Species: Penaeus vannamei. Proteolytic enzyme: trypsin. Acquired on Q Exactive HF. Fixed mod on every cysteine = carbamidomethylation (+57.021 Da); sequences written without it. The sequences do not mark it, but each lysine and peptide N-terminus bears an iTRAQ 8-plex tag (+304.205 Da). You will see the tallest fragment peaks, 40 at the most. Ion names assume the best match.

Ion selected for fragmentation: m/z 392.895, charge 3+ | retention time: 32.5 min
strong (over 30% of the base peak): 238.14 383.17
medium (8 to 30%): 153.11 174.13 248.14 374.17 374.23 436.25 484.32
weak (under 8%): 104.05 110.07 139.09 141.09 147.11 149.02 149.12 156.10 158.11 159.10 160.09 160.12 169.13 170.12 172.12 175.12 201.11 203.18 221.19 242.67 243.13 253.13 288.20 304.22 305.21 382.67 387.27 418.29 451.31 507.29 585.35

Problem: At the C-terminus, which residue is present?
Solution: R = arginine.

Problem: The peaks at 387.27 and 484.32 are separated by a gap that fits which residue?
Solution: The interval measures 97.05 and matches proline (P), residue mass 97.05.

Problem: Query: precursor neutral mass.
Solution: Computed: 1175.663 Da. Method: (m/z − 1.00728) × 3.

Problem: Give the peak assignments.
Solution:
175.12 → y1 +R
288.20 → y2 +L
387.27 → y3 +V
484.32 → y4 +P
242.67 → y4 2+
507.29 → b2 +MA
104.05 → immonium M

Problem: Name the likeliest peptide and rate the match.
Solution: MAADPVLR
Match probability: 99%

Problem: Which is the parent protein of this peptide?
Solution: Chitinase (C7M84_014271, A0A423STZ3), residues 145 to 152 (shared; other genes: 3).

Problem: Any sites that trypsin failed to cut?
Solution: None present.

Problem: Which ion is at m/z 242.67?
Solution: m/z 242.67 is assigned as y4 2+, that is, the last 4 residues (PVLR), charge 2+.